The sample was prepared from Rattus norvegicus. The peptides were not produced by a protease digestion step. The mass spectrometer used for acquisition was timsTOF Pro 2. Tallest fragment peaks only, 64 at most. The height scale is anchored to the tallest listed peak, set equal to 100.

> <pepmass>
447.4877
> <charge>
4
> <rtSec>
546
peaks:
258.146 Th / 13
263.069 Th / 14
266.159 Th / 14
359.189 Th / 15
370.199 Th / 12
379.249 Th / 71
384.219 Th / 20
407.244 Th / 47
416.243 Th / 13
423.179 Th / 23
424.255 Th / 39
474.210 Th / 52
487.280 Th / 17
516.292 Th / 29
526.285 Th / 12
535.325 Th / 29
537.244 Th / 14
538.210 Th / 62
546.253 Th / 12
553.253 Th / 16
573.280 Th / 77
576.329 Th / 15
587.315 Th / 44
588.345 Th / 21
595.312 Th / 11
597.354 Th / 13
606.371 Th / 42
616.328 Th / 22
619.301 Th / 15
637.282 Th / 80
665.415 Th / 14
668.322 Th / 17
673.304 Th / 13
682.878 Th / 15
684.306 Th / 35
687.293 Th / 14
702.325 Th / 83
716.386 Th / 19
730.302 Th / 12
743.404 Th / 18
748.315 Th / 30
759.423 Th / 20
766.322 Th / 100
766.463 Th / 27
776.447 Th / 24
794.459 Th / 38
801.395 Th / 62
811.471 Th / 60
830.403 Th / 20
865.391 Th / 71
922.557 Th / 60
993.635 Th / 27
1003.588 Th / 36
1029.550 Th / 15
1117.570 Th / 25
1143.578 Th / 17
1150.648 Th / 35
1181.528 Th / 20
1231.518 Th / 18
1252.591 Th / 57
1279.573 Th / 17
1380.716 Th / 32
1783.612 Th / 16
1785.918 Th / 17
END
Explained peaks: 258.146 = y2-H2O, 263.069 = int. DM(ox), 266.159 = a2, 359.189 = y3-CH4SO, 379.249 = a3, 384.219 = b10+++, 407.244 = b3, 416.243 = int. STKV, 423.179 = y3, 474.210 = y4-CH4SO, 535.325 = b4, 538.210 = y4, 573.280 = y5-CH4SO, 588.345 = b5-H2O, 606.371 = b5, 637.282 = y5, 682.878 = b12++, 702.325 = y6-CH4SO, 748.315 = y6-H2O, 766.322 = y6, 766.463 = a7, 776.447 = b7-H2O, 794.459 = b7, 801.395 = y7-CH4SO, 865.391 = y7, 922.557 = b8, 1003.588 = b9-H2O, 1117.570 = y10-CH4SO, 1150.648 = b10, 1181.528 = y10, 1252.591 = y11, 1380.716 = y12
Top candidate: RHIKASTKVEVDM(ox)EK
Match probability: 99%
Elemental formula: C75H131N23O25S; Theoretical neutral mass: 1785.9407 Da; Intensity explained: 67%; Bonds covered: 9 of 14; Observed mass: 1785.922 Da; Residues the ladder does not order: R1-I3, S6-T7, M13-K15